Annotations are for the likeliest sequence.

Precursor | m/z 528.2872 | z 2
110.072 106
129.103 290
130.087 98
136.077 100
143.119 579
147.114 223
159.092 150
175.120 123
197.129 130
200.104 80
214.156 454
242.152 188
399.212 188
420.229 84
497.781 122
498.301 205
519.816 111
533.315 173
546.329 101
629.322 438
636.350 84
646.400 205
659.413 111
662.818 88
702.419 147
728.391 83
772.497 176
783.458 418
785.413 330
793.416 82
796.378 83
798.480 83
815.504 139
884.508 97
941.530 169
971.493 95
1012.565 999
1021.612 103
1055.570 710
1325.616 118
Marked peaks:
  147.11 y1
  420.23 y3
  798.48 y6
  636.35 b5
  796.38 b6
  129.10 y1-H2O
  130.09 y1-NH3
  1055.57 precursor
  110.07 imm. H
Sequence: EQIHKC(cam)LK
Estimated confidence: probable, 90%
Modified residues: carbamidomethylation on C6; Monoisotopic mass: 1054.5593 Da; Mass error: +0.5 ppm; Intensity explained: 21%; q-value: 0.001; Taxon: Homo sapiens; Observed mass: 1054.560 Da; Order not shown by the fragments: E1-Q2, I3-K5

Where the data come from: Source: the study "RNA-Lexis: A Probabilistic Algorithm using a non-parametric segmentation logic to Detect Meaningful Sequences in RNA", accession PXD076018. The biological source of the sample is Homo sapiens. The digest was prepared with trypsin. MS used: Orbitrap Exploris 480. Multiply charged fragments may be listed at their singly charged m/z, since the data were charge-deconvoluted.